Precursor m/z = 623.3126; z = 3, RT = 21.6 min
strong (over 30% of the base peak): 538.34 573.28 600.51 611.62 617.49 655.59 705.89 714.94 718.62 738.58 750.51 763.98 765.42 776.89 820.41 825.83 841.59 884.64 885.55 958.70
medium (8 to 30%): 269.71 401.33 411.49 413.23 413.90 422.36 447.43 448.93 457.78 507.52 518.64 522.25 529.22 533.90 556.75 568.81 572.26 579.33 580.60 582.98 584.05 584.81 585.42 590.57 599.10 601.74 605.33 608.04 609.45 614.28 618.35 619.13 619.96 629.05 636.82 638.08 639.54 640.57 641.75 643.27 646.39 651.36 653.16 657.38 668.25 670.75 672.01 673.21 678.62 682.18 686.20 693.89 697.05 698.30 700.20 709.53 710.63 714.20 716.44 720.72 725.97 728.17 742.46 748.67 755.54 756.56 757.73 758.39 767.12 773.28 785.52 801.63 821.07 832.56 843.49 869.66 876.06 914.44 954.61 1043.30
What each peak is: y3 = 401.33, y4 = 538.34, y5 = 651.36, y6 = 738.58, y7 = 825.83, y8 = 954.61, y12^2 = 670.75, y13^2 = 748.67, y14^2 = 776.89, y15^2 = 841.59, b5 = 529.22, b8 = 843.49, b8^2 = 422.36, b9 = 914.44, b9^2 = 457.78, b12^2 = 609.45, b6 or b12-H2O^2 = 600.51, precursor-H2O^3 = 617.49
Hits:
1) DAEGRADQAESSLHLIR	confident
Modifications: none
Chemical formula: C76H126N26O29
Monoisotopic mass: 1866.9184 Da
Precursor mass error: -1.3 ppm
Explained intensity: 24%
Cleavages seen: 11 of 16
From protein: Paramyosin (unc-15, P10567)
Organism: Caenorhabditis elegans
Neutral mass: 1866.916 Da
Stretches of unproven order: D1-A2, A6-Q8, L15-R17

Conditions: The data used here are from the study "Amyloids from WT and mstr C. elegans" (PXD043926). Derived from Caenorhabditis elegans. Sample conditions: strain: N2; genotype: wild type; material: whole worms; time: young adult; extract: amyloid enrichment (water-recovered, NaCl-precipitated insoluble fraction). Proteolysis: trypsin. Instrument: Orbitrap Fusion Lumos (fragmentation by HCD). Fragment tolerance: 0.5 m/z.